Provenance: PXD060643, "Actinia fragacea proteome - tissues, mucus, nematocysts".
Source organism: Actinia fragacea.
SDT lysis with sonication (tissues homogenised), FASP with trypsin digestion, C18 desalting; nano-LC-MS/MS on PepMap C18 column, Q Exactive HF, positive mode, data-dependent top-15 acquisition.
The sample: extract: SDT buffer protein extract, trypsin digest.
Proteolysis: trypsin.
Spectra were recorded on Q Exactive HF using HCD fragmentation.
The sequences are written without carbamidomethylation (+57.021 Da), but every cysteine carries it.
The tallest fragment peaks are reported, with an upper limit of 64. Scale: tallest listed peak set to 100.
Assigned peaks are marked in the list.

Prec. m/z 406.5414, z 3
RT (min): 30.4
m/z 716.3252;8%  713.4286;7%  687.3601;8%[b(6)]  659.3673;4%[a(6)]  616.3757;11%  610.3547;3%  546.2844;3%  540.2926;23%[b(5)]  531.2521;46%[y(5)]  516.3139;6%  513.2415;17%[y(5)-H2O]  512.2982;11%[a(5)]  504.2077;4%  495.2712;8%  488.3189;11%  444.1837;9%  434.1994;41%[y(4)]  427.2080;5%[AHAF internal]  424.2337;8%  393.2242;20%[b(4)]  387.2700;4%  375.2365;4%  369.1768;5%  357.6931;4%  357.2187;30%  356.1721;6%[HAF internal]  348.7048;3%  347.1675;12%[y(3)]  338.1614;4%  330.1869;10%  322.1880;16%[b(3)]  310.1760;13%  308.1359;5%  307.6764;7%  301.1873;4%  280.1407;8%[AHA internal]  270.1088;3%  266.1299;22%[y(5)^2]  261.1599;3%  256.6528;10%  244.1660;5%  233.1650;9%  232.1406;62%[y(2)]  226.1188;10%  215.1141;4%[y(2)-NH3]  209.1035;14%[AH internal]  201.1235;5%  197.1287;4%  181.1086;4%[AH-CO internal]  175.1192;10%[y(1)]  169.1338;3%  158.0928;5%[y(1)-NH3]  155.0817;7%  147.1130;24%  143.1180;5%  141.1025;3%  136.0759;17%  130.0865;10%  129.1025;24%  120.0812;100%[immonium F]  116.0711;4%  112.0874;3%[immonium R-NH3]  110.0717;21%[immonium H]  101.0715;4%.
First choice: LAHAFFPSDGR
Assignment confidence: secure
Modified residues: none; Chemical formula: C56H80N16O15; Monoisotopic mass: 1216.5989 Da; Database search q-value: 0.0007; Order not shown by the fragments: L1-H3